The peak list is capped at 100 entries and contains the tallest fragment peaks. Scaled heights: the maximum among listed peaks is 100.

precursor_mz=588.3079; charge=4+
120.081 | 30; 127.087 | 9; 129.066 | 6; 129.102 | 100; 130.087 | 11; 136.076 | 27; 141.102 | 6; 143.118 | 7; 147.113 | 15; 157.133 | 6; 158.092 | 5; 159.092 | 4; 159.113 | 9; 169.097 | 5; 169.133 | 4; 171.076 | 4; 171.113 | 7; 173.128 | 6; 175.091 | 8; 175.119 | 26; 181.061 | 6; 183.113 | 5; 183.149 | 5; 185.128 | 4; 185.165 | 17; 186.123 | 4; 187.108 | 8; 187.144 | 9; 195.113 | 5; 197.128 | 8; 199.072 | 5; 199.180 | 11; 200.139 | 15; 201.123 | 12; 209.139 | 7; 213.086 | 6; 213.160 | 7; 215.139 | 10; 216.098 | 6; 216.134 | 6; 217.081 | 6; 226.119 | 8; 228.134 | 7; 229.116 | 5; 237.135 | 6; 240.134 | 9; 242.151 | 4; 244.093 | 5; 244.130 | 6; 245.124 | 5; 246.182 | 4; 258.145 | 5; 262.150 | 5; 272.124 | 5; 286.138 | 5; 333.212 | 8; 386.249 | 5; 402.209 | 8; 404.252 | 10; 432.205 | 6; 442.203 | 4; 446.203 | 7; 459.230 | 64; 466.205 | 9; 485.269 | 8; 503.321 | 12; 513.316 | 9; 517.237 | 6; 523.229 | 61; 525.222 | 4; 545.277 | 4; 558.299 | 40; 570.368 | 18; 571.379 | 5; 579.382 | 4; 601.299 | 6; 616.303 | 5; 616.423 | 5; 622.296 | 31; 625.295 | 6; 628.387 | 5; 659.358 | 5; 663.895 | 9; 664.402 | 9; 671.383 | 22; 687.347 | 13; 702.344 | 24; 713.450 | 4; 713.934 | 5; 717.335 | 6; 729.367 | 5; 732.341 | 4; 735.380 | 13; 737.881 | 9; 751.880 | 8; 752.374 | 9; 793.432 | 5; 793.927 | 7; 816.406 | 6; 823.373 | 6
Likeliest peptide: AMKDAGISKSEIGDVILVGGM(ox)SR - near certain, 98%
Modifications: oxidation on M21; Molecular formula: C98H172N28O34S2; Precursor mass error: -0.3 ppm; Matched intensity: 37%; Bond coverage: 10 of 22; Residues whose order the peaks leave open: A1-D4, A5-I7, S8-D14, G20-M21
Assignments:
* 158.092 = y1-NH3
* 175.091 = a2
* 175.119 = y1
* 240.134 = int. GIS-H2O
* 242.151 = int. AGI
* 244.093 = int. DAG
* 245.124 = y2-NH3
* 258.145 = int. GIS
* 262.150 = y2
* 272.124 = int. GDV
* 286.138 = int. IGD
* 402.209 = y4-CH4SO
* 432.205 = int. SKSE
* 446.203 = b4
* 459.230 = y5-CH4SO
* 466.205 = y4
* 523.229 = y5
* 558.299 = y6-CH4SO
* 622.296 = y6
* 671.383 = y7-CH4SO
* 687.347 = b7
* 702.344 = b14²⁺
* 735.380 = y7
* 751.880 = b15²⁺

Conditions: The digestion used trypsin. Instrument: Q Exactive, HCD.